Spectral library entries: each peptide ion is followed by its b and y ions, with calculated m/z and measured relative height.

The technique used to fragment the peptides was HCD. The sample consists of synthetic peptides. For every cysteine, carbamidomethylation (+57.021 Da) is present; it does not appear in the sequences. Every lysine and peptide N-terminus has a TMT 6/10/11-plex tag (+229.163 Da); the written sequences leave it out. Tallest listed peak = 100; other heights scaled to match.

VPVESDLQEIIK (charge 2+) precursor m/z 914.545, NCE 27
329.239	100	b1+
376.276	20	y1+
489.360	10	y2+
525.360	3	b3+
602.444	6	y3+
654.402	5	b4+
731.486	3	y4+
741.434	1	b5+
750.430	4	y11++
856.461	7	b6+
972.629	6	y6+
1097.604	1	b8+
1174.688	2	y8+
1226.647	1	b9+
1499.852	7	y11+

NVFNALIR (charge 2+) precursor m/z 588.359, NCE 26
175.119	100	y1+
344.213	28	b1+
443.282	21	b2+
586.367	16	y5+
704.393	14	b4+
733.436	25	y6+
775.430	39	b5+
832.504	18	y7+
888.514	63	b6+
1001.598	50	b7+

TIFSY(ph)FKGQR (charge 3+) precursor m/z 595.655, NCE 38
175.119	100	y1+
303.178	16	y2+
331.218	55	b1+
359.232	12	y4++
360.199	34	y3+
432.766	10	y5++
444.302	52	b2+
591.370	34	b3+
597.797	13	y7++
671.331	21	y8++
678.402	20	b4+
713.383	22	b7++
717.457	3	y4+
727.873	12	y9++
741.894	10	b8++
805.923	40	b9++
864.525	2	y5+
921.432	6	b5+
1068.500	2	b6+
1194.587	2	y7+

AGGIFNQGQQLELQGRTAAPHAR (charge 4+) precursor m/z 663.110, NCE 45
120.081	96	immonium F
175.119	37	y1+
246.156	7	y2+
301.207	13	b1+
358.229	14	b2+
383.215	2	y3+
415.250	82	b3+
468.760	4	y9++
480.268	16	y4+
528.334	100	b4+
532.789	6	y10++
551.305	6	y5+
589.331	15	y11++
622.342	10	y6+
653.852	15	y12++
675.403	32	b5+
710.394	20	y13++
723.390	9	y7+
774.424	10	y14++
789.446	20	b6+
838.453	6	y15++
866.964	9	y16++

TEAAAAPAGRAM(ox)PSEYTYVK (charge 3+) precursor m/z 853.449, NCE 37
331.218	36	b1+
376.276	92	y1+
460.260	59	b2+
475.344	40	y2+
531.298	40	b3+
563.314	32	b10++
598.833	7	b11++
602.335	42	b4+
608.327	3	y8++
638.407	33	y3+
672.351	7	b12++
673.372	62	b5+
739.455	25	y4+
744.409	100	b6+
828.914	6	b15++
841.462	2	b7+
902.518	26	y5+
907.969	8	y14++
910.446	3	b16++
912.499	11	b8+
943.488	3	y15++
960.970	3	b17++
969.520	7	b9+
979.006	5	y16++
1014.525	6	y17++
1031.561	8	y6+
1042.501	4	b18++
1050.043	3	y18++
1114.565	3	y19++
1118.593	5	y7+
1215.646	26	y8+

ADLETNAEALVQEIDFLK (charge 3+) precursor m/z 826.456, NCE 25
376.276	100	y1+
489.360	49	y2+
561.324	5	y7++
610.858	1	y8++
636.428	41	y3+
658.361	12	b4+
751.455	71	y4+
759.409	7	b5+
864.539	44	y5+
873.452	11	b6+
944.489	9	b7+
993.582	32	y6+
1073.531	19	b8+
1121.640	43	y7+
1144.568	44	b9+
1220.709	16	y8+
1257.652	37	b10+
1333.793	3	y9+
1356.721	41	b11+
1484.779	4	b12+
1613.822	1	b13+

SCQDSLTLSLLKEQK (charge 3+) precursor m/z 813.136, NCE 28
317.202	23	b1+
376.276	72	y1+
477.233	11	b2+
495.821	29	y4++
504.334	41	y2+
552.363	34	y5++
605.291	6	b3+
608.905	12	y6++
633.377	46	y3+
652.421	29	y7++
708.963	14	y8++
720.318	63	b4+
759.487	21	y9++
816.029	8	y10++
859.545	100	y11++
903.016	46	b12++
917.059	8	y12++
920.435	13	b6+
967.537	36	b13++
981.088	7	y13++
990.635	20	y4+
1021.482	7	b7+
1031.566	21	b14++
1061.103	10	y14++
1103.719	13	y5+
1134.566	6	b8+

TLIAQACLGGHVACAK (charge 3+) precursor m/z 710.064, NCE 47
331.218	55	b1+
376.276	36	y1+
444.302	100	b2+
447.313	27	y2+
557.386	98	b3+
607.344	28	y3+
628.423	63	b4+
678.381	46	y4+
756.482	44	b5+
777.449	13	y5+
827.519	23	b6+
971.529	3	y7+
987.549	12	b7+
1028.551	1	y8+
1100.634	2	b8+
1157.655	3	b9+
1214.677	3	b10+

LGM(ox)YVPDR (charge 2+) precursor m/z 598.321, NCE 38
175.119	100	y1+
290.146	1	y2+
343.254	19	b1+
387.199	13	y3+
400.276	8	b2+
486.267	3	y4+
547.311	6	b3+
649.330	5	y5+
710.374	5	b4+
809.443	3	b5+
853.387	1	y7+
1021.523	2	b7+

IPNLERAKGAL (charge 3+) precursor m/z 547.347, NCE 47
132.102	6	y1+
203.139	2	y2+
343.254	100	b1+
422.782	7	y6++
440.307	3	b2+
476.793	2	b6++
487.303	2	y7++
543.845	1	y8++
554.350	34	b3+
600.867	2	y9++
617.418	8	y4+
649.393	29	y10++
667.434	7	b4+
688.456	11	y5+
796.477	3	b5+
1023.615	1	b7+
1297.779	4	y10+

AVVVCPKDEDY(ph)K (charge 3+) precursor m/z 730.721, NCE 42
301.207	87	b1+
376.276	33	y1+
400.276	100	b2+
499.344	93	b3+
598.413	51	b4+
606.881	7	b7++
619.305	37	y2+
664.394	22	b8++
716.860	13	y7++
728.915	3	b9++
734.332	12	y3+
758.443	22	b5+
786.429	22	b10++
796.875	7	y8++
846.409	8	y9++
863.375	8	y4+
895.944	4	y10++
945.478	3	y11++
978.402	9	y5+
1432.713	4	y7+

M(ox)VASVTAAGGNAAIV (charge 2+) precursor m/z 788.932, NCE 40
231.170	54	y2+
377.206	40	b1+
476.274	23	b2+
547.311	66	b3+
634.343	83	b4+
672.367	29	y8+
733.412	100	b5+
834.459	69	b6+
905.496	77	b7+
976.534	49	b8+
1033.555	20	b9+
1090.576	20	b10+

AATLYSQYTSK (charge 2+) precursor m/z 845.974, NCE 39
301.207	82	b1+
372.244	91	b2+
376.276	51	y1+
463.308	32	y2+
473.292	100	b3+
564.355	24	y3+
586.376	55	b4+
727.419	17	y4+
749.440	28	b5+
836.472	15	b6+
855.477	5	y5+
942.509	13	y6+
964.530	14	b7+
1105.573	7	y7+
1127.593	3	b8+

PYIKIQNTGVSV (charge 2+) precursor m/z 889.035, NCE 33
205.118	6	y2+
490.286	10	b2+
601.389	18	b6++
603.370	11	b3+
658.411	28	b7++
704.357	2	y7+
708.934	34	b8++
737.445	88	b9++
786.979	100	b10++
830.495	47	b11++
960.628	8	b4+
1073.712	6	b5+
1174.699	8	y9+
1201.771	5	b6+
1287.783	4	y10+
1315.814	3	b7+